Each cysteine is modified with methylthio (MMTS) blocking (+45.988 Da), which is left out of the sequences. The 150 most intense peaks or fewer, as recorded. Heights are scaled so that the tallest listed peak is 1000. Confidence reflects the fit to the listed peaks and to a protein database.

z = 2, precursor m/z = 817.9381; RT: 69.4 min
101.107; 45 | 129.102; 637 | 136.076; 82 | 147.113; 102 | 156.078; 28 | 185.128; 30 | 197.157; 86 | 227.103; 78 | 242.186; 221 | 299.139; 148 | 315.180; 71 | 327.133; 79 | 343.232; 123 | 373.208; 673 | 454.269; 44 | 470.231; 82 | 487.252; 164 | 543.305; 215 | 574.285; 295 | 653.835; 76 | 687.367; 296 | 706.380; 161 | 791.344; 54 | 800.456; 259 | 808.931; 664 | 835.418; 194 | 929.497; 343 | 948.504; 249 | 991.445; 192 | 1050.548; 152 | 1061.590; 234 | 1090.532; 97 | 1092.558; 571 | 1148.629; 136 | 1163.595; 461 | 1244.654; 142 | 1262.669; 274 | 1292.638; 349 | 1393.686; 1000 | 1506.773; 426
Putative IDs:
- KLTEAYEILSNPEK, probability 0.99
Mods: none; Monoisotopic mass: 1633.8563 Da; Precursor mass error: +3.3 ppm; Matched intensity: 87%; Stretches of unproven order: P12-E13
Annotated peaks: 101.107 -> a1, 129.102 -> y1-H2O, 136.076 -> imm Y, 147.113 -> y1, 227.103 -> int. PE, 242.186 -> b2, 343.232 -> b3, 373.208 -> y3, 454.269 -> b4-H2O, 470.231 -> y4-NH3, 487.252 -> y4, 574.285 -> y5, 687.367 -> y6, 706.380 -> b6, 800.456 -> y7, 808.931 -> p-H2O++, 835.418 -> b7, 929.497 -> y8, 948.504 -> b8, 1061.590 -> b9, 1092.558 -> y9, 1148.629 -> b10, 1163.595 -> y10, 1244.654 -> b11-H2O, 1262.669 -> b11, 1292.638 -> y11, 1393.686 -> y12, 1506.773 -> y13

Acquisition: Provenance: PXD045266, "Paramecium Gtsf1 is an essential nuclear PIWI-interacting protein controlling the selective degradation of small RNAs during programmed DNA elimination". This one is from Paramecium triaurelia. The sample: strain: 51; material: whole cells; time: about 1.5 h before onset of autogamy; extract: anti-FLAG immunoprecipitation. Digested with trypsin. The measurements were made on LTQ Orbitrap Elite.